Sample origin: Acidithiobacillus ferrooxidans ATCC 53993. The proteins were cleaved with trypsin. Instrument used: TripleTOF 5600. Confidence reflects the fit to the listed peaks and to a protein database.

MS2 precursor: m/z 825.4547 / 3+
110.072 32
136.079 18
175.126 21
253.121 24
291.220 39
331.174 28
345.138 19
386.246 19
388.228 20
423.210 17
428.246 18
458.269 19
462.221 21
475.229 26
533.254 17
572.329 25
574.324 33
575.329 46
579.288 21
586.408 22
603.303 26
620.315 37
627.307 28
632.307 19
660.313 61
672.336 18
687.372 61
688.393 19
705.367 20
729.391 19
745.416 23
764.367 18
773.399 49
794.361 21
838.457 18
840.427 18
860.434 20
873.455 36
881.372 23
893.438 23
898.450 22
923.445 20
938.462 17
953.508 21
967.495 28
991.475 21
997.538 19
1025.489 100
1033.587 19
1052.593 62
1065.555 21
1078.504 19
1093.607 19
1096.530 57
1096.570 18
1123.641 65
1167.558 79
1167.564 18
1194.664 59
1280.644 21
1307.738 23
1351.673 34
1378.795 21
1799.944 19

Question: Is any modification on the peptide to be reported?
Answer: Yes, the peptide bears an iTRAQ 4-plex tag on the N-terminus.

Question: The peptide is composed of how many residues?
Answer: Residue count: 23.

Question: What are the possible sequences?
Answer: [iTRAQ4plex]-SGWQGLHDAAIAAGGLHIIGTER
How sure: 90%

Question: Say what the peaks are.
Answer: 1025.489: b8, 1123.641: y11, 1052.593: y10, 660.313: b5, 1194.664: y12, 1096.530: b9, 773.399: b6, 1351.673: b12, 110.072: Imm-H, 603.303: b4, 893.438: b7-NH3, 1307.738: y13, 1280.644: b11, 462.221: y4, 1378.795: y14, 688.393: y6, 632.307: b11-NH3(2+), 1078.504: b9-H2O, 1167.564: b10

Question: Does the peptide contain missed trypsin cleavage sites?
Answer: It has none.